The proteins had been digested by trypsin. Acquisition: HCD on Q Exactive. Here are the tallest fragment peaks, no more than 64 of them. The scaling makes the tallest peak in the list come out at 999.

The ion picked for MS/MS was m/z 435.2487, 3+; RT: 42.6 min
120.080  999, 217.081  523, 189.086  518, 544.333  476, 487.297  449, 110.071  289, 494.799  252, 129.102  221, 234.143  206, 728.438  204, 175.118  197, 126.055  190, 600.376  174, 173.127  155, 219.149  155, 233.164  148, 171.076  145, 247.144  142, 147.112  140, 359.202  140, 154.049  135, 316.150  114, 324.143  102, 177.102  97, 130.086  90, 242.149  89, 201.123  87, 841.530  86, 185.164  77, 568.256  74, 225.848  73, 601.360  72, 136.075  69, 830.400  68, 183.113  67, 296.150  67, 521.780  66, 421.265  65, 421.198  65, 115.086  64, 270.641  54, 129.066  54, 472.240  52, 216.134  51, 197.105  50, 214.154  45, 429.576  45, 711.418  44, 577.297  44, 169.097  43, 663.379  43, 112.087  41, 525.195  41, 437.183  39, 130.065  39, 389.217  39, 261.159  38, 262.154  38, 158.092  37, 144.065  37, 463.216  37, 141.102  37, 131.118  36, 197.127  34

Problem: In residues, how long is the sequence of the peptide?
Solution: 11 amino acid residues.

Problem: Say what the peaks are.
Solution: y1 +K = 147.112, y4 +PSR = 487.297, y5 +L = 600.376, y6 +Q = 728.438, y7 +I = 841.530, y7(2+) = 421.265, y8(2+) +F = 494.799, y9(2+) +V = 544.333, b2 +SE = 217.081, b3 +V = 316.150, b4 +F = 463.216, y1-18 = 129.102, y1-17 = 130.086, y6-17 = 711.418, a2 = 189.086, precursor-17(3+) = 429.576, int(IQ-28) = 214.154, int(VF-28) = 219.149, int(FI-28) = 233.164, int(IQ) = 242.149, int(VF) = 247.144, int(FI) = 261.159, int(FIQ) = 389.217, Imm-R-17 = 112.087, Imm-F = 120.080

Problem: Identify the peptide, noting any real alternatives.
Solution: SEVFIQLPSRK
Posterior probability: 98%
Close rivals: none found

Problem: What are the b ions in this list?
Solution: b2, b3 and b4.

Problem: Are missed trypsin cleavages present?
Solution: Number missed: 1, directly after R10.

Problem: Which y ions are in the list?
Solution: y1, y4, y5, y6, y7, y8 and y9.

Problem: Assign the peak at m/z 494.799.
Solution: Ion: y8(2+). m/z: 494.799. Corresponds to the last 8 residues (FIQLPSRK), charge 2+.